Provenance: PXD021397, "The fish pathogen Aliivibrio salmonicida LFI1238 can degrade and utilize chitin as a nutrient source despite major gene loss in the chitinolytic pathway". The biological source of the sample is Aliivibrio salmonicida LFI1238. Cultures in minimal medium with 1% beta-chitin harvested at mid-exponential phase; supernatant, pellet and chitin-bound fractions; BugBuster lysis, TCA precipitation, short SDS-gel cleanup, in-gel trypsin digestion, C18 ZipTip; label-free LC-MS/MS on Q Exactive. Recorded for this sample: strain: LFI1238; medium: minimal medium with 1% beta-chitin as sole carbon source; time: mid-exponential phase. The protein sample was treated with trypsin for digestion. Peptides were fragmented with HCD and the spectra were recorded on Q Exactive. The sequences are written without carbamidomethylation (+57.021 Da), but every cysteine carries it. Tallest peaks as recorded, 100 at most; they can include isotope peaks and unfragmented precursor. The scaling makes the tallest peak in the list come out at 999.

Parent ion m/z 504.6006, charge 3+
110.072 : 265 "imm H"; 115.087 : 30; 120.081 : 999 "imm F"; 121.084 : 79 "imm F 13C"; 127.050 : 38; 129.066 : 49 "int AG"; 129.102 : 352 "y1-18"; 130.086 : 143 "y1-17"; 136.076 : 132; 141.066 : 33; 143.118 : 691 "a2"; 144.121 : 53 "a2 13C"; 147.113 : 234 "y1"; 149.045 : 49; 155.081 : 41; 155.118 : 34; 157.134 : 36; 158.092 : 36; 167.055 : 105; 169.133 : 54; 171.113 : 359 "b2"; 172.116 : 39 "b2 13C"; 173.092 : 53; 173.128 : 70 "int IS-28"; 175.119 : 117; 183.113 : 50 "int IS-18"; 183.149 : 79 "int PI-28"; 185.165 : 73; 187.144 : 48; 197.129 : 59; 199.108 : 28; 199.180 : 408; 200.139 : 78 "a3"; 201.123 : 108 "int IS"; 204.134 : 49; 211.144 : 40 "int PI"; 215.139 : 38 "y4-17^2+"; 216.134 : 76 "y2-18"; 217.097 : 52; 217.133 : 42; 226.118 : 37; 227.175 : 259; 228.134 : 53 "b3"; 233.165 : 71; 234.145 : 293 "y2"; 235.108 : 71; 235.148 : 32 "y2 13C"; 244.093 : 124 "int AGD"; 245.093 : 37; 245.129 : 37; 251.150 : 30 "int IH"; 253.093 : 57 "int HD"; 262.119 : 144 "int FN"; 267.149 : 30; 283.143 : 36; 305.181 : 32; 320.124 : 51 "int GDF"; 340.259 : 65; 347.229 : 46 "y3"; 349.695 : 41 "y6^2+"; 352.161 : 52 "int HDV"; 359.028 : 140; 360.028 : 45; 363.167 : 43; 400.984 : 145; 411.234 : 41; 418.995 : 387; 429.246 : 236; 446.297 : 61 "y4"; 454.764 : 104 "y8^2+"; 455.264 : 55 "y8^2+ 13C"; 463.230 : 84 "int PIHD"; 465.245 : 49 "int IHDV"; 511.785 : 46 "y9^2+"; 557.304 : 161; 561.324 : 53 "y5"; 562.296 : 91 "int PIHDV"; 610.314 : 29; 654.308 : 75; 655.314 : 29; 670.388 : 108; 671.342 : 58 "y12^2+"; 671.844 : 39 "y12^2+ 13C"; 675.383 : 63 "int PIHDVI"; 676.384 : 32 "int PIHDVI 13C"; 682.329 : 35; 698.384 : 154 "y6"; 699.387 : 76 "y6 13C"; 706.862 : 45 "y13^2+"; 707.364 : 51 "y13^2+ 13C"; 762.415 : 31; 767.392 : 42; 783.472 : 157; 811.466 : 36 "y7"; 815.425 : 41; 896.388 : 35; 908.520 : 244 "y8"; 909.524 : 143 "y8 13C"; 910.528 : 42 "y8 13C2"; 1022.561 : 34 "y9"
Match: VAGDFNPIHDVISK 0.99
Mods: none
Molecular formula: C68H106N18O21
Error: +1.3 ppm
Explained intensity: 61%
Bond coverage: 12 of 13
Protein: DUF3581 domain-containing protein (VSAL_I1766, B6EN40)
Location: 28-41
Precursor neutral mass: 1510.780 Da